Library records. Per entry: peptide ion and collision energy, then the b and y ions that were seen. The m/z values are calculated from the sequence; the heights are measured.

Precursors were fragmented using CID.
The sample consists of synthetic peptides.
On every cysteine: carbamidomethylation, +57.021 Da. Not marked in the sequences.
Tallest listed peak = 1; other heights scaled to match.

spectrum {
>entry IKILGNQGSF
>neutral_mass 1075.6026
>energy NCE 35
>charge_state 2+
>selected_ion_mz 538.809
m/e;Relative intensity;label
166.086;0.33;y1
242.186;0.25;b2
253.118;0.08;y2
310.140;0.17;y3
355.270;0.33;b3
384.242;0.08;b7^2+
438.198;0.25;y4
456.269;0.75;b9^2+
468.354;0.83;b4
482.267;0.17;y9^2+
525.376;0.17;b5
609.263;1.00;y6
639.419;0.17;b6
722.347;0.33;y7
767.477;0.17;b7
824.499;0.17;b8
835.431;0.50;y8
911.531;0.50;b9
}

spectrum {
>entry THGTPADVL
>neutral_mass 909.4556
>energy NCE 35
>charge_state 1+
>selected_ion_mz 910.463
m/e;Relative intensity;label
296.135;0.02;b3
397.183;0.17;b4
494.236;0.02;b5
514.287;0.57;y5
565.273;0.07;b6
615.335;0.08;y6
672.356;0.09;y7
680.300;0.48;b7
779.368;1.00;b8
809.415;0.07;y8
}

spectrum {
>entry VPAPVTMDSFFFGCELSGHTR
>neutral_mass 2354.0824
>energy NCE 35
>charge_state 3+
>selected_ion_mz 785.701
m/e;Relative intensity;label
268.166;0.04;b3
276.167;0.02;y2
365.218;0.02;b4
413.226;0.02;y3
464.287;0.04;b5
470.247;0.09;y4
480.222;0.03;y8^2+
508.733;0.06;y9^2+
557.279;0.17;y5
565.334;0.01;b6
582.267;0.11;y10^2+
655.801;0.06;y11^2+
670.363;0.13;y6
729.335;0.05;y12^2+
772.851;0.06;y13^2+
799.406;0.07;y7
811.402;0.04;b8
830.365;0.07;y14^2+
895.885;0.07;y15^2+
898.434;0.05;b9
946.409;0.29;y16^2+
959.436;0.05;y8
995.943;0.08;y17^2+
1016.458;0.17;y9
1040.469;0.07;b19^2+
1044.469;1.00;y18^2+
1045.502;0.43;b10
1079.988;0.47;y19^2+
1090.993;0.03;b20^2+
1128.514;0.07;y20^2+
1163.526;0.08;y10
1192.571;0.12;b11
1310.595;0.03;y11
1339.639;0.04;b12
1396.661;0.02;b13
1544.695;0.01;y13
}

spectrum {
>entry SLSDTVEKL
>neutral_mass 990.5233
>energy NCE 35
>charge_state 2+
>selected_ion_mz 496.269
m/e;Relative intensity;label
201.123;0.27;b2
260.197;0.10;y2
288.155;0.04;b3
389.239;0.07;y3
396.211;0.03;y7^2+
403.182;0.02;b4
430.722;0.11;b8^2+
452.753;0.01;y8^2+
488.308;0.30;y4
504.230;0.02;b5
589.356;0.04;y5
603.298;0.05;b6
704.383;0.09;y6
732.341;0.13;b7
791.415;1.00;y7
860.436;0.19;b8
}

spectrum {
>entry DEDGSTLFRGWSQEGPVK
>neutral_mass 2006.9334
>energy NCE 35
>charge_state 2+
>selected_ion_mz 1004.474
m/e;Relative intensity;label
343.234;0.03;y3
400.255;0.14;y4
511.233;0.02;b9^2+
529.298;0.03;y5
657.357;0.02;y6
702.375;0.02;y12^2+
744.389;0.10;y7
796.415;0.02;y14^2+
824.926;1.00;y15^2+
833.361;0.02;b15^2+
865.357;0.01;b8
881.887;0.02;b16^2+
882.439;0.18;y16^2+
930.468;0.03;y8
931.421;0.03;b17^2+
946.961;0.60;y17^2+
987.489;0.15;y9
1021.458;0.06;b9
1078.480;0.02;b10
1143.591;0.04;y10
1264.559;0.11;b11
1290.659;0.06;y11
1351.591;0.03;b12
1403.743;0.02;y12
1479.650;0.07;b13
1504.791;0.01;y13
1591.823;0.02;y14
1608.693;0.20;b14
1665.714;0.07;b15
1763.871;0.02;y16
1861.835;0.04;b17
}

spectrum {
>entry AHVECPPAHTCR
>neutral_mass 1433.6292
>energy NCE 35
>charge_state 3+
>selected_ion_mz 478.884
m/e;Relative intensity;label
209.103;0.27;b2
287.132;0.02;y4^2+
308.172;0.10;b3
347.652;0.02;b6^2+
371.177;0.02;y6^2+
396.179;0.01;b7^2+
419.703;0.15;y7^2+
436.197;0.05;y3
437.214;0.03;b4
499.718;0.18;y8^2+
564.240;0.17;y9^2+
573.256;0.07;y4
597.245;0.04;b5
613.774;1.00;y10^2+
644.293;0.02;y5
741.346;0.05;y6
838.399;0.11;y7
}

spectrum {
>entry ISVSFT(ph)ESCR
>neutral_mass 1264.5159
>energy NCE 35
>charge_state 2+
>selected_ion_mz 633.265
m/e;Relative intensity;label
201.123;0.13;b2
300.192;0.06;b3
335.150;0.19;y2
387.224;0.18;b4
422.182;0.55;y3
440.157;0.10;y6^2+
483.673;0.03;y7^2+
533.207;1.00;y8^2+
534.292;0.13;b5
551.224;0.34;y4
576.723;0.37;y9^2+
715.306;0.04;b6
732.238;0.29;y5
844.349;0.09;b7
879.307;0.53;y6
966.339;0.79;y7
1065.407;0.22;y8
1091.411;0.03;b9
1152.439;0.10;y9
}